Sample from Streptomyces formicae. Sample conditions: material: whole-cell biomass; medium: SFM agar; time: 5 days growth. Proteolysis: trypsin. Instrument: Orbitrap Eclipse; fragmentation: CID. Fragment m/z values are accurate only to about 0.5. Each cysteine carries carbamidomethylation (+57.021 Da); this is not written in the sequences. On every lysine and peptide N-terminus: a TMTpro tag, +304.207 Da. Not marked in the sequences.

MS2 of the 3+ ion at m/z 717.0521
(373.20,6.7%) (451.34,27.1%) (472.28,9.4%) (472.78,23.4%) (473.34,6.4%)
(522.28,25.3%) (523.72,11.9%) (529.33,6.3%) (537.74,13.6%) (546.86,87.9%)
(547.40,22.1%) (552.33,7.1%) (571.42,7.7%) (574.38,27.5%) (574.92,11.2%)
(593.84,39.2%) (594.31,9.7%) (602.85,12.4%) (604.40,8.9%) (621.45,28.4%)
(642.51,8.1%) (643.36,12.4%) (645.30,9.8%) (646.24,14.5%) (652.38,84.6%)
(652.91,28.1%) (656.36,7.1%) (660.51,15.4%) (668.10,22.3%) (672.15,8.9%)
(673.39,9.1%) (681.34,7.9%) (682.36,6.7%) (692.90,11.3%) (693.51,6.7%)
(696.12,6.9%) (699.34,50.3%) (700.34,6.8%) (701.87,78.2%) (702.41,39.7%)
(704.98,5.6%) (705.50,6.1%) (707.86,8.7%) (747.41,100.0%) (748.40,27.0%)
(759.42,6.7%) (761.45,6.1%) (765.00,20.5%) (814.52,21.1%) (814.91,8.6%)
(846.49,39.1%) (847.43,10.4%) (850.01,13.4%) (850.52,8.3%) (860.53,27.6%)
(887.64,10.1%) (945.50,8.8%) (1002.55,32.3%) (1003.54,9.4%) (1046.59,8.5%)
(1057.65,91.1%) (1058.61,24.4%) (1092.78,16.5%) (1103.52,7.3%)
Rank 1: LDLDVWTGVVPSWMAR
Probability correct: 0.90
PTMs: only the fixed ones; Formula: C93[13C]7H154N22[15N]2O26S; Calculated monoisotopic mass: 2148.1362 Da; Error: -0.8 ppm; Cleavages seen: 7 of 15; Observed mass: 2148.134 Da; Order taken from the database: L1-D4, P11-R16
Peak assignments:
(373.20,6.7%)[unknown] (451.34,27.1%)[unknown] (472.28,9.4%)[unknown] (472.78,23.4%)[unknown] (473.34,6.4%)[unknown]
(522.28,25.3%)[unknown] (523.72,11.9%)[unknown] (529.33,6.3%)[unknown] (537.74,13.6%)[unknown] (546.86,87.9%)[unknown]
(547.40,22.1%)[unknown] (552.33,7.1%)[y10^2] (571.42,7.7%)[unknown] (574.38,27.5%)[unknown] (574.92,11.2%)[unknown]
(593.84,39.2%)[b8-H2O^2] (594.31,9.7%)[unknown] (602.85,12.4%)[b8^2] (604.40,8.9%)[unknown] (621.45,28.4%)[unknown]
(642.51,8.1%)[unknown] (643.36,12.4%)[unknown] (645.30,9.8%)[y11^2] (646.24,14.5%)[unknown] (652.38,84.6%)[b9^2]
(652.91,28.1%)[unknown] (656.36,7.1%)[unknown] (660.51,15.4%)[unknown] (668.10,22.3%)[unknown] (672.15,8.9%)[unknown]
(673.39,9.1%)[unknown] (681.34,7.9%)[unknown] (682.36,6.7%)[unknown] (692.90,11.3%)[unknown] (693.51,6.7%)[unknown]
(696.12,6.9%)[unknown] (699.34,50.3%)[unknown] (700.34,6.8%)[unknown] (701.87,78.2%)[b10^2] (702.41,39.7%)[unknown]
(704.98,5.6%)[unknown] (705.50,6.1%)[unknown] (707.86,8.7%)[unknown] (747.41,100.0%)[y6] (748.40,27.0%)[y6 isotope]
(759.42,6.7%)[unknown] (761.45,6.1%)[b4] (765.00,20.5%)[unknown] (814.52,21.1%)[unknown] (814.91,8.6%)[unknown]
(846.49,39.1%)[y7] (847.43,10.4%)[y7 isotope] (850.01,13.4%)[unknown] (850.52,8.3%)[unknown] (860.53,27.6%)[b5]
(887.64,10.1%)[unknown] (945.50,8.8%)[y8] (1002.55,32.3%)[y9] (1003.54,9.4%)[y9 isotope] (1046.59,8.5%)[b6]
(1057.65,91.1%)[unknown] (1058.61,24.4%)[unknown] (1092.78,16.5%)[unknown] (1103.52,7.3%)[y10]